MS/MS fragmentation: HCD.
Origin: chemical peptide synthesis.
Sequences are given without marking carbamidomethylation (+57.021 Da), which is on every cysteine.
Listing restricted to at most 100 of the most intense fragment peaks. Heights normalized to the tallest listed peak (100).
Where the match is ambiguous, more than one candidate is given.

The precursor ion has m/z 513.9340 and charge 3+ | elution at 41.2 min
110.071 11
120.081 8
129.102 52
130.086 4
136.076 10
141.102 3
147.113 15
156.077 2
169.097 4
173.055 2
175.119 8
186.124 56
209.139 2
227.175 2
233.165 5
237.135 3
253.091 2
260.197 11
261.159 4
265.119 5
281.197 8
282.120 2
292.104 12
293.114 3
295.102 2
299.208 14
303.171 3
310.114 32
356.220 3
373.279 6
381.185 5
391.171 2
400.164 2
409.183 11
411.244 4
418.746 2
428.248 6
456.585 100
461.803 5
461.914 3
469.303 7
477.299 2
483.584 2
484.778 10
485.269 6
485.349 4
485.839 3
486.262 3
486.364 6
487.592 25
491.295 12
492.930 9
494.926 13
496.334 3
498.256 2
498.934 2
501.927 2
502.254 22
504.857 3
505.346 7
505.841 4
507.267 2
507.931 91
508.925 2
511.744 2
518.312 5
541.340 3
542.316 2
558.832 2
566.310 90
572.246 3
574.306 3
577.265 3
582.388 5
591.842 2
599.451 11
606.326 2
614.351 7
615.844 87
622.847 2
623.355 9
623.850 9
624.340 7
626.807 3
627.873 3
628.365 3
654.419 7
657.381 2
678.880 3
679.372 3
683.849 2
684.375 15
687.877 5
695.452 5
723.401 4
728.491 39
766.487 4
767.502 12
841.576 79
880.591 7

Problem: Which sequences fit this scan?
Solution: GDHVYFFRMVIR (firm, 99%)

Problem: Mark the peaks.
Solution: imm(H) 110.071, imm(F) 120.081, imm(Y) 136.076, b2 173.055, y1 175.119, a3 282.120, b3-H2O 292.104, b3 310.114, a4 381.185, b4-H2O 391.171, b4 409.183, y6²⁺ 411.244, y10³⁺ 456.585, y7²⁺ 484.778, y11³⁺ 494.926, parent-H2O³⁺ 507.931, b8²⁺ 511.744, y4 518.312, y8²⁺ 566.310, b5 572.246, b9²⁺ 577.265, y9²⁺ 615.844, y5-NH3 657.381, y10²⁺ 684.375